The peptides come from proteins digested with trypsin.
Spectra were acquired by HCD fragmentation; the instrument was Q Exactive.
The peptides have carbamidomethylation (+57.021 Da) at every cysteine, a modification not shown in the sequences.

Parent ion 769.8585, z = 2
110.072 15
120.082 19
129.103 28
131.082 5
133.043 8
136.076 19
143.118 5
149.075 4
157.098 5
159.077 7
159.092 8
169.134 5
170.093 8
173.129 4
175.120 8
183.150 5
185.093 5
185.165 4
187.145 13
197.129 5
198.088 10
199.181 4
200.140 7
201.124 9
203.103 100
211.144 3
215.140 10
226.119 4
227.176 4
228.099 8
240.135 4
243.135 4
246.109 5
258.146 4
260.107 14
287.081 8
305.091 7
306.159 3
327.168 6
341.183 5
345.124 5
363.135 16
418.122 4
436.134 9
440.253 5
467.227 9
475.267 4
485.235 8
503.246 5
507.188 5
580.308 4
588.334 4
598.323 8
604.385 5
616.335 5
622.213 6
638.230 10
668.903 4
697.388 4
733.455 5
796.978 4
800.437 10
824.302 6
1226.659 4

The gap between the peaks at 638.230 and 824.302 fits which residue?
The separation is 186.072, consistent with tryptophan (W) at residue mass 186.079.

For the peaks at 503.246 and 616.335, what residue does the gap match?
Gap of 113.089 observed, consistent with residue mass 113.084 for leucine or isoleucine (L/I).

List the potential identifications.
* SASLSGIVWMGSCPS	0.99

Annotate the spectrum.
y2 203.103
y3 363.135
y5 507.188
y6 638.230
y7 824.302
b2 159.077
b3 246.109
b6 503.246
b7 616.335
y2-18 185.093
y3-18 345.124
b3-18 228.099
b4-18 341.183
b6-18 485.235
b7-18 598.323
b8-18 697.388
a2 131.082
a7 588.334
LSG-18 internal 240.135
LSG internal 258.146
GSC-18 internal 287.081
GSC internal 305.091
MGSC internal 436.134
imm(C(cam)) 133.043
imm(W) 159.092